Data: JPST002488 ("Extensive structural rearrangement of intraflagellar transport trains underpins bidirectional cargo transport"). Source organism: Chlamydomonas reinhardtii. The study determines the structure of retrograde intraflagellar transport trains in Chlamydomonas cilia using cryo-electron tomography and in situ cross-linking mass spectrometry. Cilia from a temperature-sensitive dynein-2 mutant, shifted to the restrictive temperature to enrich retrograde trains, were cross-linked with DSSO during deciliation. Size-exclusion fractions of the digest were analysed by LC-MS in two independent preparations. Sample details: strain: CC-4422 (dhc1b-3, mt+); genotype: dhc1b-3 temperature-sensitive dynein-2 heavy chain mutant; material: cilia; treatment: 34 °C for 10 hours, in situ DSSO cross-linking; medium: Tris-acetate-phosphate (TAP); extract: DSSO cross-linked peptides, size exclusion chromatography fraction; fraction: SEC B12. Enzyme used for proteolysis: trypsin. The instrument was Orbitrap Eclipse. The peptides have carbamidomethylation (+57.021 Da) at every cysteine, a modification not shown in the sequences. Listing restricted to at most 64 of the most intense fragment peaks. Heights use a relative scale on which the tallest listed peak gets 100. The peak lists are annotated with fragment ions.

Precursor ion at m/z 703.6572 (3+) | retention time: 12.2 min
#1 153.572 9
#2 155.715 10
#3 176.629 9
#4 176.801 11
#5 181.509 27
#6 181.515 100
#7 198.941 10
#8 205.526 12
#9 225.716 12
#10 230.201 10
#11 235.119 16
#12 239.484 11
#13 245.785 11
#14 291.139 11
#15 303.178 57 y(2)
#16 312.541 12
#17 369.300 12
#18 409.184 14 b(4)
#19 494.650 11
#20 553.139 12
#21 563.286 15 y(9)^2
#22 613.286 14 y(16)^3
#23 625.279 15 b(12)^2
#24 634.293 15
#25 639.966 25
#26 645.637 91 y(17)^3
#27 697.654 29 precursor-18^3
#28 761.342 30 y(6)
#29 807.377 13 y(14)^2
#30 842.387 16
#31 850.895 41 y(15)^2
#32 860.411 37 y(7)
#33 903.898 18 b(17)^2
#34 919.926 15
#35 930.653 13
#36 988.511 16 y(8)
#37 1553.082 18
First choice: SSPHSTSQDGHKVVDEDQR
How sure: fairly high
Error: -1.0 ppm | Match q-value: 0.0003 | Source protein: Phosphodiesterase (CHLRE_07g342350v5, A0A2K3DKM3) | Order taken from the database: T6-G10, V14-D17, Q18-R19